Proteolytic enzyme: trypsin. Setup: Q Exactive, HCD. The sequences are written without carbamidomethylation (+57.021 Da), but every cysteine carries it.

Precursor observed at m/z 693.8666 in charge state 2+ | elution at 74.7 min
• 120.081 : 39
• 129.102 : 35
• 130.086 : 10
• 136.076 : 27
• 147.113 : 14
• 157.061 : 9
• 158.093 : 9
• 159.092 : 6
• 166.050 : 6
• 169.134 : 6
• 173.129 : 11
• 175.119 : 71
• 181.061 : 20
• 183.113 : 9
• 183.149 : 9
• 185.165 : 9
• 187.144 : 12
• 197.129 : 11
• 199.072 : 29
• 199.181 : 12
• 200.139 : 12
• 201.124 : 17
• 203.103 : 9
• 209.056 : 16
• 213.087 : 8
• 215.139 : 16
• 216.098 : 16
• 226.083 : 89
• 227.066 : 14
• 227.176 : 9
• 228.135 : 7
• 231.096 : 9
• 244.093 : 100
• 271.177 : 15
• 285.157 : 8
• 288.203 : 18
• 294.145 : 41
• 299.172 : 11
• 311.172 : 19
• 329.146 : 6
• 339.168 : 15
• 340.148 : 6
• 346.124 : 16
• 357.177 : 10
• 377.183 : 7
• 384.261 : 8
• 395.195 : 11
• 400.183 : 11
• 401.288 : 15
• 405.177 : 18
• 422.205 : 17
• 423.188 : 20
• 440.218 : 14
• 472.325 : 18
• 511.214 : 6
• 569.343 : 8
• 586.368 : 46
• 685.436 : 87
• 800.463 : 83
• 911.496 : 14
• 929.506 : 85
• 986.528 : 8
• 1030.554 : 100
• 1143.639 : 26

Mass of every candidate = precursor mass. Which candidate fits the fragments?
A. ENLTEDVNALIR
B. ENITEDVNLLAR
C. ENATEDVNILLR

The answer is A. The b and y ions that match come to 12 for A, 10 for B and 5 for C.

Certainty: confident, 99%
Assigned peaks: {"1030.554": "y9", "244.093": "b2", "226.083": "b2-H2O", "685.436": "y6", "929.506": "y8", "800.463": "y7", "175.119": "y1", "586.368": "y5", "1143.639": "y10", "472.325": "y4", "288.203": "y2", "216.098": "a2", "215.139": "int. LT", "346.124": "int. TED", "401.288": "y3", "339.168": "b3-H2O", "271.177": "y2-NH3", "911.496": "y8-H2O", "440.218": "b4-H2O", "227.066": "b2-NH3", "187.144": "int. LT-CO", "199.181": "int. LI-CO", "200.139": "int. NL-CO", "197.129": "int. LT-H2O", "299.172": "int. NAL", "400.183": "int. DVNA", "357.177": "b3", "158.093": "y1-NH3", "231.096": "int. TE", "203.103": "int. TE-CO", "227.176": "int. LI", "213.087": "int. TE-H2O", "384.261": "y3-NH3", "285.157": "int. VNA", "569.343": "y5-NH3", "228.135": "int. NL", "329.146": "int. DVN", "340.148": "b3-NH3"}